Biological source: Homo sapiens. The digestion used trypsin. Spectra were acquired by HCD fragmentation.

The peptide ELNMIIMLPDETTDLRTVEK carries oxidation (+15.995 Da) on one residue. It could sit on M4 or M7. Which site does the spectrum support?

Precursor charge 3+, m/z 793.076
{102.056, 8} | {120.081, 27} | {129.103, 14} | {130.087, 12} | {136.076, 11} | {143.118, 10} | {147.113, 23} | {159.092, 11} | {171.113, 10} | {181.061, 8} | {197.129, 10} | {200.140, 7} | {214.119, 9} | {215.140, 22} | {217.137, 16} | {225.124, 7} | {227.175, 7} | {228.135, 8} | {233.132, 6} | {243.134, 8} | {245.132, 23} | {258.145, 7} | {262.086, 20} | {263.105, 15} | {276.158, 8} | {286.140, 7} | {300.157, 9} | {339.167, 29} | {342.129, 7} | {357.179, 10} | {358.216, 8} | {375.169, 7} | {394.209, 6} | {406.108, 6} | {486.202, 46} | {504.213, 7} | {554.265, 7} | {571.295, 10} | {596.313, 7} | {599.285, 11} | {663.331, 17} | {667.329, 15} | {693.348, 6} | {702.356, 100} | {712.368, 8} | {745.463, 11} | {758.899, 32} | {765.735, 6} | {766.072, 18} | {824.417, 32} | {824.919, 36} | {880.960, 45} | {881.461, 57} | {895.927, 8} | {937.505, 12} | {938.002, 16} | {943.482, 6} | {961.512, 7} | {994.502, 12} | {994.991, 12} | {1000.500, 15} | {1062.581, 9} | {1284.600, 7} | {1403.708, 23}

The assignment to M4 agrees with y14²⁺ at 824.417, y15²⁺ at 880.960 and y16²⁺ at 937.505, while the assignment to M7 does not. The modification sits at M4, so the peptide is ELNM(+15.99)IIMLPDETTDLRTVEK.

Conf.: near certain
Ion assignments:
102.06,a1
129.10,y1-H2O
130.09,y1-NH3
147.11,y1
200.14,int LN-CO
215.14,a2
217.14,int IM-CO
225.12,b2-H2O
227.18,int II
228.14,int LN
243.13,b2
245.13,int IM
258.15,y2-H2O
262.09,int NM(+15.99)
276.16,y2
339.17,b3-H2O
342.13,int PDE
357.18,b3
358.22,int IIM
375.17,int LNM(+15.99)
486.20,b4-H2O
504.21,b4
596.31,y10²⁺
599.29,b5-H2O
693.35,y12-H2O²⁺
702.36,y12²⁺
712.37,b6-H2O
745.46,y6
758.90,y13²⁺
824.42,y14²⁺
824.92,y14²⁺+i
880.96,y15²⁺
881.46,y15²⁺+i
937.51,y16²⁺
938.00,y16²⁺+i
1062.58,y9
1403.71,y12